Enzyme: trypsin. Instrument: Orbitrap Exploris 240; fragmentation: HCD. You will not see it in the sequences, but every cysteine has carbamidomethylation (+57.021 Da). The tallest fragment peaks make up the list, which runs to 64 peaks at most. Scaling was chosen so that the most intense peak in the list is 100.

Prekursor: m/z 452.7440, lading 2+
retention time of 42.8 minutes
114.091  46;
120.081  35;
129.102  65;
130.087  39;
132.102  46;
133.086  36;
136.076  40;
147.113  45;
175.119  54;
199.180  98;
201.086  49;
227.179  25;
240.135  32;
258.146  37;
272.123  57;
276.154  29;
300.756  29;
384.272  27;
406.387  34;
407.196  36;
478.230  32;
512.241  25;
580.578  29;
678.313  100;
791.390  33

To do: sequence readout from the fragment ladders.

The precursor m/z of 452.7440 at charge 2+ translates to a neutral mass of 903.473 Da.

Reading from the C-terminal end, the y series starts at water plus a proton (19.018):
y1 147.113: +128.095 = K
y2 276.154: +129.041 = E
y3 407.196: +131.042 = M
y4 478.230: +71.034 = A
y6 678.313: +200.083 = tentatively A + E, order unknown
y7 791.390: +113.077 = L/I
From the end of the y ladder to the whole peptide (MH+): 113.09 = L/I

Together the steps give LL<200.083>AMEK, with each open stretch written as its mass. Any L could be I.

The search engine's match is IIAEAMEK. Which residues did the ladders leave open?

200.083: AE, 200.080 by calculation
Whole peptide: calculated 903.474 Da, measured 903.473.

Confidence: 99%
Interpreted peaks: [(129.102, "y1-H2O"), (130.087, "y1-NH3"), (147.113, "y1"), (199.180, "a2"), (201.086, "int. AE"), (227.179, "b2"), (258.146, "y2-H2O"), (272.123, "int. AEA"), (276.154, "y2"), (407.196, "y3"), (478.230, "y4"), (678.313, "y6"), (791.390, "y7")]